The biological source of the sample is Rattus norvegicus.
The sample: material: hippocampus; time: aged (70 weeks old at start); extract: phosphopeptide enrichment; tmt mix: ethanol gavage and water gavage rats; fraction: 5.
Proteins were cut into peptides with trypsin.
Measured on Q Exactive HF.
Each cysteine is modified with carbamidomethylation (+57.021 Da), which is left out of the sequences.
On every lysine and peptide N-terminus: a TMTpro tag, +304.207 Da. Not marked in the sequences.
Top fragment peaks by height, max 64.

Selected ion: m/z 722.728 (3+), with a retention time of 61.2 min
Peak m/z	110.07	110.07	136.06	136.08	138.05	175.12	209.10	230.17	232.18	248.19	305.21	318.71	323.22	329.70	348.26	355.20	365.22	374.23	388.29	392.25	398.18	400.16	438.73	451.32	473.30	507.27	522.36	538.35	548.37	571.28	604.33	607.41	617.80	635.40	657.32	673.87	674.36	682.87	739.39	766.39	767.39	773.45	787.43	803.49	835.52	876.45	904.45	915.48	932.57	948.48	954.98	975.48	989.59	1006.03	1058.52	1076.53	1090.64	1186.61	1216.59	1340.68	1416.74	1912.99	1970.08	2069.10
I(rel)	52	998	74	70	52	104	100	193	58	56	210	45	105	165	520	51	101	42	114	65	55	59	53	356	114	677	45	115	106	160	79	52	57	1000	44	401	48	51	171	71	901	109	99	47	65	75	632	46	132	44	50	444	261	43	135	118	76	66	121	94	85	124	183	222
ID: SDPYHATTGPLSPSK
Confidence: almost certain
Other possibilities: none in contention
Modifications: only the fixed ones; Monoisotopic mass: 2165.1614 Da; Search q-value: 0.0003; Source protein: Gap junction alpha-1 protein (Gja1, P08050); Residues: 244-258; Species: Rattus norvegicus; Order taken from the database: L11-S12
Peak annotations:
  110.07 Imm-H
  136.08 Imm-Y
  209.10 int. HA
  305.21 tag ion
  355.20 int. GPLS
  392.25 b1
  398.18 int. PYH
  451.32 y1
  507.27 b2
  538.35 y2
  604.33 b3
  617.80 b9++
  635.40 y3
  657.32 b10-H2O++
  739.39 a4
  766.39 b12++
  767.39 b4
  835.52 y5
  876.45 a5
  904.45 b5
  932.57 y6
  975.48 b6
  989.59 y7
  1058.52 b7-H2O
  1076.53 b7
  1090.64 y8
  1216.59 b9-H2O